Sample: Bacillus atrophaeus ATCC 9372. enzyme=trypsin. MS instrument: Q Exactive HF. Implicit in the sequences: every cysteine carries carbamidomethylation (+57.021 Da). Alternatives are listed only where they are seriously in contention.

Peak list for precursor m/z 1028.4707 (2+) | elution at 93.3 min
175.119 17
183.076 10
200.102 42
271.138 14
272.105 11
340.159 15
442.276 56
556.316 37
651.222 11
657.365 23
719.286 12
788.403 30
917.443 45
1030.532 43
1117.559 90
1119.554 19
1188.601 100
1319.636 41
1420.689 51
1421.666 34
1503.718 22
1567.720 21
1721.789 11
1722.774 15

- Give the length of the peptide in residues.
  Peptide length = 19 residues.

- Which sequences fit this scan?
  AQASMM(ox)TMASLEMTNPAVR, 95%

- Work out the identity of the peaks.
  175.119 -> y1+; 183.076 -> b2-NH3+; 200.102 -> b2+; 271.138 -> b3+; 340.159 -> b4-H2O+; 442.276 -> y4+; 556.316 -> y5+; 657.365 -> y6+; 719.286 -> b7-H2O+; 788.403 -> y7+; 917.443 -> y8+; 1030.532 -> y9+; 1117.559 -> y10+; 1188.601 -> y11+; 1319.636 -> y12+; 1420.689 -> y13+; 1503.718 -> y14-CH4SO+; 1567.720 -> y14+; 1721.789 -> y16-CH4SO+